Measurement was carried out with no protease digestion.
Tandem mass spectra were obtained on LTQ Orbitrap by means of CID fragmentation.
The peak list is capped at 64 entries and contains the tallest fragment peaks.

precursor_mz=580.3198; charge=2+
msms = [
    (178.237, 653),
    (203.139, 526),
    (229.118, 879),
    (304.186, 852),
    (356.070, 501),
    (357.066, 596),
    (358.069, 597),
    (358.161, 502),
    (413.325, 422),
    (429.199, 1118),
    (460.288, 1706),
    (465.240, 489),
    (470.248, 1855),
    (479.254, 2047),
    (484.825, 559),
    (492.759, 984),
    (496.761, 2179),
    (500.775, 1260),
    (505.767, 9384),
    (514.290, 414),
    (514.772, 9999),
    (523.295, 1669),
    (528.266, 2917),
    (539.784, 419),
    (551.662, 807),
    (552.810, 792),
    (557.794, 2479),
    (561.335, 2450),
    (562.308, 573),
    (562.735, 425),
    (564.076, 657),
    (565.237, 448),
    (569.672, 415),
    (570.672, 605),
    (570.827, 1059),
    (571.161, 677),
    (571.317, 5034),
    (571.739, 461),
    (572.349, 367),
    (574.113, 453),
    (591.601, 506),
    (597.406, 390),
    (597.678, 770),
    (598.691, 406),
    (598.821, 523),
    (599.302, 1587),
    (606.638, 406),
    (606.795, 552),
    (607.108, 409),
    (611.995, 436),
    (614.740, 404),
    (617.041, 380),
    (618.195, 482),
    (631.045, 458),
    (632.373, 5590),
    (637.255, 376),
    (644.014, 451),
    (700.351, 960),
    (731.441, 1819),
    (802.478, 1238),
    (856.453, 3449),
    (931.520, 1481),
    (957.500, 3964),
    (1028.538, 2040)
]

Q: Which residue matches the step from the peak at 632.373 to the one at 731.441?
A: Observed 99.068, residue mass 99.068, matched to valine (V).

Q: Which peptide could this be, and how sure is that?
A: VEEAVATRTAL
Conf.: 0.99

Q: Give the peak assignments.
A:
| m/z | ion |
|---|---|
| 203.139 | y2 |
| 229.118 | b2 |
| 304.186 | y3 |
| 358.161 | b3 |
| 429.199 | b4 |
| 460.288 | y4 |
| 470.248 | b9-H2O^2 |
| 479.254 | b9^2 |
| 505.767 | b10-H2O^2 |
| 514.772 | b10^2 |
| 528.266 | b5 |
| 561.335 | y5 |
| 571.317 | p-H2O^2 |
| 599.302 | b6 |
| 632.373 | y6 |
| 700.351 | b7 |
| 731.441 | y7 |
| 802.478 | y8 |
| 856.453 | b8 |
| 931.520 | y9 |
| 957.500 | b9 |
| 1028.538 | b10 |

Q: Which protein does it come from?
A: Apoptotic chromatin condensation inducer in the nucleus (ACIN1, Q9UKV3), residues 1059 to 1069.

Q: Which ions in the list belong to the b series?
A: b2, b3, b4, b5, b6, b7, b8, b9 and b10.

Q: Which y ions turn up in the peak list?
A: y2, y3, y4, y5, y6, y7, y8 and y9.

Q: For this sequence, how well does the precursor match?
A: Calculated m/z 580.3195 implies an error of +0.5 ppm.